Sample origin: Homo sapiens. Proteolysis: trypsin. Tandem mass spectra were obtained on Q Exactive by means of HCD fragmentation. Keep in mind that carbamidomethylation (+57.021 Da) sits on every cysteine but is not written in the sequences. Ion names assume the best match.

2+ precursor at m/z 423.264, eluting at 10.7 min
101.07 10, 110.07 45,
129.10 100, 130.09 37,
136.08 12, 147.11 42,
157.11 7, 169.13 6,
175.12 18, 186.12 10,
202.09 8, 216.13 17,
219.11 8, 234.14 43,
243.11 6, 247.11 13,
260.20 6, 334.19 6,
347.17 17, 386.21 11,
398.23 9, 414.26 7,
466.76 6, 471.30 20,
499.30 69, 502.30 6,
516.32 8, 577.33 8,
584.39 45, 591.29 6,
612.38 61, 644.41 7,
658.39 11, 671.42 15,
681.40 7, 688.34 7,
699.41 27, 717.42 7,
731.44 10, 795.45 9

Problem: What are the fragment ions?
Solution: 147.11 (y1) | 234.14 (y2) | 386.21 (b4) | 499.30 (b5) | 612.38 (b6) | 699.41 (b7) | 129.10 (y1-H2O) | 130.09 (y1-NH3) | 216.13 (y2-H2O) | 681.40 (b7-H2O) | 471.30 (a5) | 584.39 (a6) | 671.42 (a7) | 414.26 (precursor-H2O^2)

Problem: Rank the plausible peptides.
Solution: RAASLLSK (confidence 0.98)